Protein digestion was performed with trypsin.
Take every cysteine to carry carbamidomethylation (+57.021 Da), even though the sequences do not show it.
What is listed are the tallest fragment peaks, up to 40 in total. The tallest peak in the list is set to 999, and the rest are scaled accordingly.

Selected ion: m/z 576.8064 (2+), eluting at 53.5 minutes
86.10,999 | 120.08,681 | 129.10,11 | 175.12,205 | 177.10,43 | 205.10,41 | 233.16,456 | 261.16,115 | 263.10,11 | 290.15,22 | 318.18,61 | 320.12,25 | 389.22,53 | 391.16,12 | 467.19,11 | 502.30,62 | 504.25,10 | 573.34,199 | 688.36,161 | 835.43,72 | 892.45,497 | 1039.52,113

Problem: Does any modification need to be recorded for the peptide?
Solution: Yes - deamidation on N5.

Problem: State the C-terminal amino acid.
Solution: Residue: arginine (R).

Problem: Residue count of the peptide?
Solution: Peptide length = 10 residues.

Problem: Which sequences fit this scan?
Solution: IFGFN[Deamidated]ALVDR [99%]

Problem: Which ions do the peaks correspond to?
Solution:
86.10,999 immonium L/I | 120.08,681 immonium F | 129.10,11 n/a | 175.12,205 y1 | 177.10,43 int FG-CO | 205.10,41 int FG | 233.16,456 a2 | 261.16,115 b2 | 263.10,11 int FN[Deamidated] | 290.15,22 y2 | 318.18,61 b3 | 320.12,25 int GFN[Deamidated] | 389.22,53 y3 | 391.16,12 int GFN[Deamidated]A | 467.19,11 int FGFN[Deamidated] | 502.30,62 y4 | 504.25,10 n/a | 573.34,199 y5 | 688.36,161 y6 | 835.43,72 y7 | 892.45,497 y8 | 1039.52,113 y9

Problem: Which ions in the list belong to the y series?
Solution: y1, y2, y3, y4, y5, y6, y7, y8 and y9.

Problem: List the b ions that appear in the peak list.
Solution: b2 and b3.

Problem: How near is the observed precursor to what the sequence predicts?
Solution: Calculated m/z 576.8060 implies an error of +0.6 ppm.

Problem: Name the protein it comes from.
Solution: Urease subunit alpha (ureA, P14916, Helicobacter pylori), residues 195 to 204.